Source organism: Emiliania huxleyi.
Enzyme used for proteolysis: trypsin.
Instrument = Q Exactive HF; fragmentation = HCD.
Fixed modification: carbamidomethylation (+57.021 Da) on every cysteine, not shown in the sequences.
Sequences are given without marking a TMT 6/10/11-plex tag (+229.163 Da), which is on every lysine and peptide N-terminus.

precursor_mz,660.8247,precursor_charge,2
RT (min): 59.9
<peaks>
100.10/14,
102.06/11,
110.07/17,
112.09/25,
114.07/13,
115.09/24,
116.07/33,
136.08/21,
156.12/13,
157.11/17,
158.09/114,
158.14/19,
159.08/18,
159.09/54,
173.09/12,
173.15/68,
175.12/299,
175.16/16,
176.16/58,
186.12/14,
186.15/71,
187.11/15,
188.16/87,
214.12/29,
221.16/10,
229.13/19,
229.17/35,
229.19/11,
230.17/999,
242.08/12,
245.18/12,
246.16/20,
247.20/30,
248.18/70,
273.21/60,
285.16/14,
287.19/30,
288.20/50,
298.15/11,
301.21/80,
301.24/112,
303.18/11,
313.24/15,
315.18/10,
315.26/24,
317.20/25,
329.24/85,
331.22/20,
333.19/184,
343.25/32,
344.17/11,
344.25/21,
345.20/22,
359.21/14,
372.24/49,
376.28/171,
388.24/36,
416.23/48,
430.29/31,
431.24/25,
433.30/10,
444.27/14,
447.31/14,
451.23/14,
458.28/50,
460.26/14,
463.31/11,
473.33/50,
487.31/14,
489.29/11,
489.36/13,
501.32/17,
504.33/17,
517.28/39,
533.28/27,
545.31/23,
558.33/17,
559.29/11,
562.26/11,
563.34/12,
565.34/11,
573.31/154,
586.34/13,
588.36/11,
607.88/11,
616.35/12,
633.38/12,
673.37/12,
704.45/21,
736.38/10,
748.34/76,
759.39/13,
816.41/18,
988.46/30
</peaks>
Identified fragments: 102.06 is immonium E, 112.09 is immonium R-NH3, 157.11 is y1-H2O, 158.09 is y1-NH3, 159.09 is immonium W, 175.12 is y1, 229.13 is y2-NH3, 230.17 is intact tag, 246.16 is y2, 301.24 is a1, 315.18 is y3-H2O, 329.24 is b1, 333.19 is y3, 430.29 is a2, 458.28 is b2, 545.31 is a3, 562.26 is y6, 573.31 is b3, 748.34 is y7, 759.39 is b4, 816.41 is b5, 988.46 is b7
Likeliest peptide: VEDWGGDSAR (very high, 99%)
Mods: only the fixed ones
Molecular formula: C53[13C]4H86N15[15N]O20
Bonds covered: 8 of 9
Protein: Uncharacterized protein (EHUX00137_LOCUS10439, A0A7S3W6S8)
Species: Emiliania huxleyi